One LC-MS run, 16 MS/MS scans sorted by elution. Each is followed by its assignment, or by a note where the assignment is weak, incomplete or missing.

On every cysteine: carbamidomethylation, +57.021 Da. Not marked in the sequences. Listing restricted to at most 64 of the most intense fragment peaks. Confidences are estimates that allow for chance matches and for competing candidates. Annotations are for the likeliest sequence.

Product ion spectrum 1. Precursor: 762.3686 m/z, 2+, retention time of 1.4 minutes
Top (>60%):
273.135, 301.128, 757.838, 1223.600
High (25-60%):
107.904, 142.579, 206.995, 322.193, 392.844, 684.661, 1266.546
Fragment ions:
1223.600 y11
301.128 b2 +HY
273.135 a2
Proposed peptide: HYPNACSVFISTK
Confidence: tentative

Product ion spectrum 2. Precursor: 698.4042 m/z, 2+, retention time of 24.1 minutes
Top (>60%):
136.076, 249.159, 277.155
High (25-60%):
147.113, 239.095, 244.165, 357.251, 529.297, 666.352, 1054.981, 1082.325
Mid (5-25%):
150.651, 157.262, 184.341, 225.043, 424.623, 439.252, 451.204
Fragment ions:
147.113 y1 +K
244.165 y2 +P
529.297 y5 +PTS
666.352 y6 +H
277.155 b2 +LY
249.159 a2
136.076 imm. Y
Proposed peptide: LYIQVLHPTSPK
Confidence: fairly confident

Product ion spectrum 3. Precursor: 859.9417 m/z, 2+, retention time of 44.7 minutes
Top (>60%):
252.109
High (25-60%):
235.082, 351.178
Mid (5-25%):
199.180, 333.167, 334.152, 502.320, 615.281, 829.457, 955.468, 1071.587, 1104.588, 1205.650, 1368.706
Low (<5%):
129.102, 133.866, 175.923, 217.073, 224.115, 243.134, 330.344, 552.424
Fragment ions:
502.320 y4
1104.588 y9
1205.650 y10 +T
1368.706 y11 +Y
252.109 b2 +NH
351.178 b3 +V
615.281 b5 +YT
129.102 y1-H2O
235.082 b2-NH3
333.167 b3-H2O
334.152 b3-NH3
224.115 a2
243.134 int(EL)
Proposed peptide: NHVYTPVYNELIEK
Confidence: fairly confident

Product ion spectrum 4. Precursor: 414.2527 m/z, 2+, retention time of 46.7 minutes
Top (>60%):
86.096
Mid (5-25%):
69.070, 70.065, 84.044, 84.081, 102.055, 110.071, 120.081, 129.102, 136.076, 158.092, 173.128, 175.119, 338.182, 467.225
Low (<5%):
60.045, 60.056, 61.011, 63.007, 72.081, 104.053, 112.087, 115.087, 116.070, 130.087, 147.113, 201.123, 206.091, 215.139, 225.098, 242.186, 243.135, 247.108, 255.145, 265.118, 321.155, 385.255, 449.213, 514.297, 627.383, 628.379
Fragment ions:
175.119 y1 +R
385.255 y3 +LP
514.297 y4 +E
627.383 y5 +L
201.123 b2 +SL
158.092 y1-NH3
255.145 y2-NH3
60.045 a1
173.128 a2
215.139 int(LE-CO)
243.135 int(LE)
70.065 imm. P
84.044 imm. E-H2O
86.096 imm. L/I
102.055 imm. E
112.087 imm. R-NH3
Proposed peptide: SLLELPR
Confidence: fairly confident

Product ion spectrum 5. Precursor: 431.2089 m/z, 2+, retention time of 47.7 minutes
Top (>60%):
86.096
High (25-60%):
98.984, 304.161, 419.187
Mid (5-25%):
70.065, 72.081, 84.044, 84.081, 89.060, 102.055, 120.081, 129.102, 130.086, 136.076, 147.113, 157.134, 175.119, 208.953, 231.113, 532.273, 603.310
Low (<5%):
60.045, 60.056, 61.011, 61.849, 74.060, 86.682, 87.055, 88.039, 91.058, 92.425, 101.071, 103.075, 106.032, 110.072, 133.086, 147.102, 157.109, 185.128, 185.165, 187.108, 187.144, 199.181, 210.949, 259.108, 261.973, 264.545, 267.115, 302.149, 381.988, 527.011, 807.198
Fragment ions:
175.119 y1 +R
304.161 y2 +E
419.187 y3 +D
532.273 y4 +L
603.310 y5 +A
259.108 b2 +[-17.0265]-QF
157.109 y1-H2O
84.044 a1
231.113 a2
302.149 a3
157.134 int(AL-CO)
185.128 int(AL)
86.096 imm. L/I
88.039 imm. D
101.071 imm. Q
102.055 imm. E
120.081 imm. F
Proposed peptide: [-17.0265]-QFALDER
Confidence: confident

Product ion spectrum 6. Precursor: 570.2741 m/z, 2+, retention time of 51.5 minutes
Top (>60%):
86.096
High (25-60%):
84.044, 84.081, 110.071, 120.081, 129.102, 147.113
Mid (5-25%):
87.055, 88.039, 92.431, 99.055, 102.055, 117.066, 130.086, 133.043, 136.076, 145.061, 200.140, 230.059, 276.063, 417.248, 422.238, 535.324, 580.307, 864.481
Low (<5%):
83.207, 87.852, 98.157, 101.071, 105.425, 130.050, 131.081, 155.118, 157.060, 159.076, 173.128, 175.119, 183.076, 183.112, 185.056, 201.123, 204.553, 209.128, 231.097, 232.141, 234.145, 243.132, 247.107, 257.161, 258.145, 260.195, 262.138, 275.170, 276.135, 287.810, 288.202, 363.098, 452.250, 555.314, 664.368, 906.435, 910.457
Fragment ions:
147.113 y1 +K
275.170 y2 +Q
422.238 y3 +F
535.324 y4 +L
664.368 y5 +E
864.481 y7 +SL
276.063 b2 +CD
363.098 b3 +S
129.102 y1-H2O
130.086 y1-NH3
257.161 y2-H2O
258.145 y2-NH3
133.043 a1
173.128 int(SL-CO)
183.112 int(SL-H2O)
201.123 int(SL)
243.132 int(LE)
276.135 int(FQ)
84.044 imm. E-H2O
84.081 imm. K-NH3
86.096 imm. L/I
88.039 imm. D
101.071 imm. Q
102.055 imm. E
120.081 imm. F
Proposed peptide: CDSLELFQK
Confidence: confident

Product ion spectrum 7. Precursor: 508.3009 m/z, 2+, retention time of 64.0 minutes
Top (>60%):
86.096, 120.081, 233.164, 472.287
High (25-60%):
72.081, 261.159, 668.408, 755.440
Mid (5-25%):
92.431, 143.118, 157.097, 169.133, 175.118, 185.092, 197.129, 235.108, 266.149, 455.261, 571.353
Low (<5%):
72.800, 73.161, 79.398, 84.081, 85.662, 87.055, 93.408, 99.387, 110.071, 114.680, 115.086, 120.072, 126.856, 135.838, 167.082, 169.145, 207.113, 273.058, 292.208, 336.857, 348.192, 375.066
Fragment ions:
175.118 y1 +R
472.287 y4 +PSL
571.353 y5 +V
668.408 y6 +P
755.440 y7 +S
261.159 b2 +LF
348.192 b3 +S
455.261 y4-NH3
233.164 a2
157.097 int(SP-CO)
167.082 int(SP-H2O)
169.133 int(PV-CO)
185.092 int(SP)
197.129 int(PV)
207.113 int(FS-CO)
235.108 int(FS)
72.081 imm. V
86.096 imm. L/I
120.081 imm. F
Proposed peptide: LFSPVPSLR
Confidence: confident

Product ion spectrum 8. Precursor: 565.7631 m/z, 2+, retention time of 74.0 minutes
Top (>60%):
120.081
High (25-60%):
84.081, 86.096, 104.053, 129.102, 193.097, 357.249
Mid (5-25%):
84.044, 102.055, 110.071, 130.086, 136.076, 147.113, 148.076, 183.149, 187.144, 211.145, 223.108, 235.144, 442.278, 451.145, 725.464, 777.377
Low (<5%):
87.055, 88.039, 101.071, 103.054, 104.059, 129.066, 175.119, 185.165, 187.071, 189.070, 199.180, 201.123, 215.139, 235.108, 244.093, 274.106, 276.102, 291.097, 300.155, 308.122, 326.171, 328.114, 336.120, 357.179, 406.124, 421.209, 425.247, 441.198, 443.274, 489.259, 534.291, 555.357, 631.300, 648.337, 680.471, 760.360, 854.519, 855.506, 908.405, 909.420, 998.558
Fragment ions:
223.108 y2 +FG
421.209 b3 +KYE
534.291 b4 +I
648.337 b5 +N
777.377 b6 +E
631.300 b5-NH3
760.360 b6-NH3
244.093 int(NE)
357.179 int(EIN)
84.044 imm. E-H2O
84.081 imm. K-NH3
86.096 imm. L/I
87.055 imm. N
102.055 imm. E
104.053 imm. M
120.081 imm. F
136.076 imm. Y
Proposed peptide: KYEINEMFG
Confidence: confident
Probably co-isolated: MGSEGLIPGLR (2+, m/z 565.31): y1 175.119, b2 189.070, b3 276.102, y4 442.278, y5 555.357, y7 725.464, y10 998.558

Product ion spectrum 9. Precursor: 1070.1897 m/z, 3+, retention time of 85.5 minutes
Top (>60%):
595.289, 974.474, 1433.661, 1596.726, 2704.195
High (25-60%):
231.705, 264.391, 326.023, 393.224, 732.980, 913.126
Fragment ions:
393.224 y3 +AFR
595.289 y5 +SD
974.474 y8 +EIH
1433.661 y13
1596.726 y14 +Y
Proposed peptide: GKLPAHTLSQSYSLEYGSDSIEIHSDAFR
Confidence: tentative

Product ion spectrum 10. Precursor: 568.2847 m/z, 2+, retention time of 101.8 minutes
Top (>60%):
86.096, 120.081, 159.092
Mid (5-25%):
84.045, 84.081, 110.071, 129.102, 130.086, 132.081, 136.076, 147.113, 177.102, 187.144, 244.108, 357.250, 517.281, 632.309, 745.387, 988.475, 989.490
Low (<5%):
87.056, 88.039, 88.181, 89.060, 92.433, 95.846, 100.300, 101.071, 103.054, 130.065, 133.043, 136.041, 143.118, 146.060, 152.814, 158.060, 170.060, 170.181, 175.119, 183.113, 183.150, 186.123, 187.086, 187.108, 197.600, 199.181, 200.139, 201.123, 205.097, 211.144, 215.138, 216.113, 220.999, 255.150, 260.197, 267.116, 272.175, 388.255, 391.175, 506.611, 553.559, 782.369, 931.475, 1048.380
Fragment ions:
147.113 y1 +K
260.197 y2 +I
357.250 y3 +P
517.281 y4 +C
632.309 y5 +D
745.387 y6 +I
931.475 y7 +W
205.097 b2 +FG
391.175 b3 +W
129.102 y1-H2O
130.086 y1-NH3
187.086 b2-H2O
177.102 a2
183.150 int(PI-CO)
211.144 int(PI)
216.113 int(GW-CO)
244.108 int(GW)
84.081 imm. K-NH3
86.096 imm. L/I
88.039 imm. D
120.081 imm. F
133.043 imm. C(cam)
159.092 imm. W
Proposed peptide: FGWIDCPIK
Confidence: confident

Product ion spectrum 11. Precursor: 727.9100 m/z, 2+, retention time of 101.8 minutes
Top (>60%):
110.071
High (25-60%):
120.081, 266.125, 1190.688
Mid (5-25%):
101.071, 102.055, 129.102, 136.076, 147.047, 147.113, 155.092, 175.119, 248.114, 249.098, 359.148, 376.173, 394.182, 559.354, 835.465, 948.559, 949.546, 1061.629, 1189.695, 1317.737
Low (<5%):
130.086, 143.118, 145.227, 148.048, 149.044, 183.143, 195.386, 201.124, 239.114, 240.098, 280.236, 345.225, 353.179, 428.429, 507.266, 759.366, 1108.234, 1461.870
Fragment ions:
175.119 y1 +R
345.225 y3 +GI
559.354 y5 +TL
835.465 y7 +FE
948.559 y8 +I
1061.629 y9 +I
1189.695 y10 +Q
1317.737 y11 +Q
266.125 b2 +HQ
394.182 b3 +Q
507.266 b4 +I
248.114 b2-H2O
249.098 b2-NH3
376.173 b3-H2O
101.071 imm. Q
102.055 imm. E
110.071 imm. H
120.081 imm. F
1190.688 y10 isotope
Proposed peptide: HQQIIFETLGIR
Confidence: confident

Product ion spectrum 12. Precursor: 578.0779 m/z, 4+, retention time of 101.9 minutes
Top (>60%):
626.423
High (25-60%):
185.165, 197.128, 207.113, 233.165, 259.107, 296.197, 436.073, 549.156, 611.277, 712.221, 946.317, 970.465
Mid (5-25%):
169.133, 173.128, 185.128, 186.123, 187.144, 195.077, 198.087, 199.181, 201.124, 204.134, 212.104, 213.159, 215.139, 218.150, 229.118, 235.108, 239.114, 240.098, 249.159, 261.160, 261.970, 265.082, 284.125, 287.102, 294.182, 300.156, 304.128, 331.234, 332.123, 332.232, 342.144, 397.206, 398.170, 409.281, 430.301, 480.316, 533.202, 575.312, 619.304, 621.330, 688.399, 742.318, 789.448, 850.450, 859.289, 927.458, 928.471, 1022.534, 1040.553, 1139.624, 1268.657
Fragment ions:
218.150 y2 +AK
331.234 y3 +I
430.301 y4 +V
626.423 y6 +PV
261.160 b2 +LF
927.458 b8
1040.553 b9 +L
1139.624 b10 +V
1268.657 b11 +E
201.124 y2-NH3
1022.534 b9-H2O
233.165 a2
296.197 int(PVV)
409.281 int(IPVV)
480.316 int(PVVIA)
Proposed peptide: LFISHQNSLVEQSSIPVVIAK
Confidence: fairly confident

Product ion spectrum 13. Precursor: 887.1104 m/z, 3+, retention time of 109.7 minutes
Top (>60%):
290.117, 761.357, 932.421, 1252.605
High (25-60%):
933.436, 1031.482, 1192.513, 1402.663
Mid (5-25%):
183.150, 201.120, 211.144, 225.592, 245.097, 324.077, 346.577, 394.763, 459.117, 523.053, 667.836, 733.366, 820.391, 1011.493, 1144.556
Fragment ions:
761.357 y6
932.421 y8 +GN
1031.482 y9 +V
1144.556 y10 +I
733.366 b6
820.391 b7 +S
1192.513 b10 +QDE
1402.663 b12 +PL
183.150 int(PL-CO)
211.144 int(PL)
Proposed peptide: RENYGISQDEPLIIVGNPPYNDR
Confidence: fairly confident

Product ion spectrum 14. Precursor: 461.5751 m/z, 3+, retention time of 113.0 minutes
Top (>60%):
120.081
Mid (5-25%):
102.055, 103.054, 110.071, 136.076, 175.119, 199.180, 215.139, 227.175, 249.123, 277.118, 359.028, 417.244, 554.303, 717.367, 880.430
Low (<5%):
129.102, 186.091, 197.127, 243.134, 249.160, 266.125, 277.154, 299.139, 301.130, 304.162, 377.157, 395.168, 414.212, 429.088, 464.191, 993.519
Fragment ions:
175.119 y1 +R
304.162 y2 +E
417.244 y3 +L
554.303 y4 +H
717.367 y5 +Y
880.430 y6 +Y
993.519 y7 +L
277.118 b2 +FE
249.123 a2
199.180 int(LL-CO)
215.139 int(EL-CO)
227.175 int(LL)
243.134 int(EL)
249.160 int(LY-CO)
277.154 int(LY)
301.130 int(YH)
414.212 int(YHL)
464.191 int(YYH)
102.055 imm. E
110.071 imm. H
120.081 imm. F
136.076 imm. Y
Proposed peptide: FELLYYHLER
Confidence: confident

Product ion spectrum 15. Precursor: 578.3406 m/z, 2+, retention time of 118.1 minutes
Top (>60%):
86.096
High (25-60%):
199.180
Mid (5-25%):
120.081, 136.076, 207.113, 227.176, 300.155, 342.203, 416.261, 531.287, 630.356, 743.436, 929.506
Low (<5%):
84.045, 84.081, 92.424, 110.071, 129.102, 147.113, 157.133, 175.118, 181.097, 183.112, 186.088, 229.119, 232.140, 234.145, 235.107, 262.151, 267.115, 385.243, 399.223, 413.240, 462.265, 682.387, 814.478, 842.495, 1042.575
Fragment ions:
175.118 y1 +R
232.140 y2 +G
416.261 y4 +AI
531.287 y5 +D
630.356 y6 +V
743.436 y7 +I
814.478 y8 +A
929.506 y9 +D
1042.575 y10 +I
227.176 b2 +II
342.203 b3 +D
413.240 b4 +A
399.223 y8-NH3++
199.180 a2
385.243 a4
229.119 int(ID)
300.155 int(IDA)
86.096 imm. L/I
Proposed peptide: IIDAIVDAIGR
Confidence: confident

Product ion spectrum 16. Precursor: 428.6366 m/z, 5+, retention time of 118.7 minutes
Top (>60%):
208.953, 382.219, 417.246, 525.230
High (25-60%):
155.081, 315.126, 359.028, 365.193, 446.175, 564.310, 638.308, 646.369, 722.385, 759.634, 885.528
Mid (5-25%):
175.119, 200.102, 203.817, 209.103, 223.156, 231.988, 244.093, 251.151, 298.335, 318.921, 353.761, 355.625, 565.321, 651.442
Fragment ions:
646.369 y5
251.151 b2 +HL
365.193 b4 +GG
525.230 b5 +C
638.308 b6 +I
223.156 a2
Proposed peptide: HLGGCILPGLAQYIHAYKK
Confidence: fairly confident

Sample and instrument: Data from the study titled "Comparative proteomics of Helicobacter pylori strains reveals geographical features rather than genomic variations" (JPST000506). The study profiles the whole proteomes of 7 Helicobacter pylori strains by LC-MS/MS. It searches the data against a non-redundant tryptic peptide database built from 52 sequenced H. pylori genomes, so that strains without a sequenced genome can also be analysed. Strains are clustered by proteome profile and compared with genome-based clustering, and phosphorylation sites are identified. The proteins underwent trypsin digestion.